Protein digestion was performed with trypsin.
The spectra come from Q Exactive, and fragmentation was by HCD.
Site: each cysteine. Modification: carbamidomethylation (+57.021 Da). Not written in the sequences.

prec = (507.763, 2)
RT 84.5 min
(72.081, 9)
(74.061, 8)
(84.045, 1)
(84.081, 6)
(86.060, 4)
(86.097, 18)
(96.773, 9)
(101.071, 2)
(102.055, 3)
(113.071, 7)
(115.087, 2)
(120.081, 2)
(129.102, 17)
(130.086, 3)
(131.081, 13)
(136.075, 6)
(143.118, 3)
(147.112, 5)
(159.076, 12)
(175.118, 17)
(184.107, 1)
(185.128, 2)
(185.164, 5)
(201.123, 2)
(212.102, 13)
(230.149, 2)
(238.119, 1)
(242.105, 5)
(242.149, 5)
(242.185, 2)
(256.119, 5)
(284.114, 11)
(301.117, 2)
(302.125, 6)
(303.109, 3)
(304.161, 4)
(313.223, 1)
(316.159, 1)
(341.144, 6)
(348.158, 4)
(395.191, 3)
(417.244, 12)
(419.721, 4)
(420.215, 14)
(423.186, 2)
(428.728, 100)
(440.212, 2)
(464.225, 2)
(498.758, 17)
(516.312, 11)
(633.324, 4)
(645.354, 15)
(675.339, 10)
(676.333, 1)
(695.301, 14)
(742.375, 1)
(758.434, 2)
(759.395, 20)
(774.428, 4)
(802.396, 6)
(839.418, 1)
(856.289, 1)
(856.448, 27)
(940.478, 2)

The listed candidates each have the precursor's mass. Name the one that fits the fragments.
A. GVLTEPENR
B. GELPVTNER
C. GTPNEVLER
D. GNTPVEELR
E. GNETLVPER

Answer: C

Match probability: 99%
Identified fragments: 72.08 = immonium V | 74.06 = immonium T | 84.05 = immonium E-H2O | 86.10 = immonium L/I | 102.06 = immonium E | 131.08 = a2 | 159.08 = b2 | 175.12 = y1 | 184.11 = int PN-CO | 212.10 = int PN | 238.12 = b3-H2O | 304.16 = y2 | 341.14 = int PNE | 417.24 = y3 | 419.72 = y7-H2O(2+) | 420.22 = y7-NH3(2+) | 428.73 = y7(2+) | 440.21 = int PNEV | 498.76 = prec-H2O(2+) | 516.31 = y4 | 645.35 = y5 | 742.38 = y6-NH3 | 759.40 = y6 | 839.42 = y7-NH3 | 856.45 = y7 | 940.48 = y8-NH3